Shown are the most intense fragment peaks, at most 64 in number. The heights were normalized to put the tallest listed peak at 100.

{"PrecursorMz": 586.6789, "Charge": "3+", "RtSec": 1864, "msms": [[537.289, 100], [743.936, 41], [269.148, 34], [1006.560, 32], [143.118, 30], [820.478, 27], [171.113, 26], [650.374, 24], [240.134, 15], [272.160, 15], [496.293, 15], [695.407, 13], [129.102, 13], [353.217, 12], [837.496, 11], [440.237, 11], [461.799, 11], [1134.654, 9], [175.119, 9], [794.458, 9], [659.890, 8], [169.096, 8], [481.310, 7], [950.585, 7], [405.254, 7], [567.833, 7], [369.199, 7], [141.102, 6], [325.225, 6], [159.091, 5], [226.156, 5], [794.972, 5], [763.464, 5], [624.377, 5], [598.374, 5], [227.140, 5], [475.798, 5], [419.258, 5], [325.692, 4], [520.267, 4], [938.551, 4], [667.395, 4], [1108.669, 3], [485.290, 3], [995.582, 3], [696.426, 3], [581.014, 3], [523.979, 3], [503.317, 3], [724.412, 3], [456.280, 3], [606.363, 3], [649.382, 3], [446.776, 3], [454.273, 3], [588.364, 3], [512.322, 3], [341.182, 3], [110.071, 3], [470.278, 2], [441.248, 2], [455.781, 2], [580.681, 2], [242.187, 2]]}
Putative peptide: GLTPAALKWGILPAGHR (prob. 0.99)
Modifications: none | Chemical formula: C82H132N24O19 | Theoretical neutral mass: 1757.0101 Da | Precursor error: +2.7 ppm | Backbone bonds with an ion: 11 of 16 | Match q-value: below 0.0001 | Protein's organism: Akkermansia muciniphila | Order not shown by the fragments: G1-L2, P4-L7, G15-H16
Fragment ions: 110.071 [imm(H)], 141.102 [internal PA-28], 143.118 [a2], 159.091 [imm(W)], 169.096 [internal PA], 171.113 [b2], 175.119 [y1], 240.134 [internal PAA], 242.187 [internal LK], 269.148 [y5(2+)], 272.160 [b3], 325.692 [y6(2+)], 341.182 [internal TPAA], 353.217 [internal PAAL], 369.199 [y3], 440.237 [y4], 470.278 [internal WGIL], 485.290 [internal LKWG], 496.293 [y14(3+)], 520.267 [y5-17], 537.289 [y5], 567.833 [y10(2+)], 580.681 [p-18(3+)], 581.014 [p-18(3+) M+1], 606.363 [b7-18], 624.377 [b7], 650.374 [y6], 659.890 [b13(2+)], 667.395 [internal PAALKW], 743.936 [y14(2+)], 763.464 [y7], 794.458 [y15(2+)], 820.478 [y8], 938.551 [b9], 1006.560 [y9], 1134.654 [y10]

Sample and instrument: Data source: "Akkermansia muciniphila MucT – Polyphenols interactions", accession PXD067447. The material is from Akkermansia muciniphila ATCC BAA-835. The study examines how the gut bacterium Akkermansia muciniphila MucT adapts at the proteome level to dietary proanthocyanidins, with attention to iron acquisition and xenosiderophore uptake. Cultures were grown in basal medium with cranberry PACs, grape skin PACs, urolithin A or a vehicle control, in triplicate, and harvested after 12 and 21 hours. Recorded for this sample: strain: MucT (ATCC BAA-835); material: cells; medium: basal medium; treatment: vehicle control; time: 21 h. Digested with trypsin. Spectra were recorded on Orbitrap Exploris 480 using HCD fragmentation.